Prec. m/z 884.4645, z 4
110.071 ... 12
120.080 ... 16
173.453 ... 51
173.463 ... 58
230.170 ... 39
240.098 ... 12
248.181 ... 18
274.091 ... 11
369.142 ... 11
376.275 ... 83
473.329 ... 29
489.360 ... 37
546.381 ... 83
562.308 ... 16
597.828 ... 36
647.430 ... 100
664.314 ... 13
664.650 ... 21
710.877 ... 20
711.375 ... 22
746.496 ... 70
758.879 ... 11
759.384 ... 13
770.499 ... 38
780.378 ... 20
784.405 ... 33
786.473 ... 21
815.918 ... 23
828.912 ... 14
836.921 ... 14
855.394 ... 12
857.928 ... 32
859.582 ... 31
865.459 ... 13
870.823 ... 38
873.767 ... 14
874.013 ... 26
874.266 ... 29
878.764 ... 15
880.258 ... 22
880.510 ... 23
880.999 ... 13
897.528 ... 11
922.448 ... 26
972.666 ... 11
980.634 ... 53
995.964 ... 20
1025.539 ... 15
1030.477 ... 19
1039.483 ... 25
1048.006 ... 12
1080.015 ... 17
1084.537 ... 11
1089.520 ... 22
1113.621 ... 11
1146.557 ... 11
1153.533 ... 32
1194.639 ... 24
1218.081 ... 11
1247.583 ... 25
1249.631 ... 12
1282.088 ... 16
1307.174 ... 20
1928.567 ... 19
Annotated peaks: y4 (647.430) | y3 (546.381) | y1 (376.275) | y5 (746.496) | whole tag (230.170) | y2 (489.360) | b9²⁺ (597.828) | b12²⁺ (784.405) | b13²⁺ (857.928) | b18²⁺ (1153.533) | y6 (859.582) | b14²⁺ (922.448) | b16²⁺ (1039.483) | b9 (1194.639) | b11²⁺ 13C (711.375) | b5 (786.473) | b15²⁺ (995.964) | b11²⁺ (710.877) | b16-H2O²⁺ (1030.477) | b17-H2O²⁺ (1080.015) | b8²⁺ (562.308) | imm. F (120.080) | b20²⁺ (1282.088) | imm. H (110.071) | y7 (972.666)
Peptide: (+229.16)-QFAPIHAEAPEFM(+15.99)EM(+15.99)SVEQEILVTGIK(+229.16)
Match confidence: confident
Modified residues: a TMT 6/10/11-plex tag on the N-terminus, oxidation on M13, oxidation on M15 and a TMT 6/10/11-plex tag on K27
Molecular formula: C153[13C]8H254N34[15N]2O48S2
Theoretical neutral mass: 3533.8192 Da
Error: +2.7 ppm
Share of listed intensity explained: 51%
Bonds covered: 17 of 26
Neutral mass: 3533.829 Da
Order not fixed by the main ion series: Q1-I5, H6-E8, P10-E11, V17-E18, Q19-E20

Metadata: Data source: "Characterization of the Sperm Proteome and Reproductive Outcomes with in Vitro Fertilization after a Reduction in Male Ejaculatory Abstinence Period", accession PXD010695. The sample was sourced from Homo sapiens. Sample details: material: sperm from semen; clinical group: normal. The proteins had been digested by trypsin. The instrument was Orbitrap Fusion, and the fragmentation method was HCD.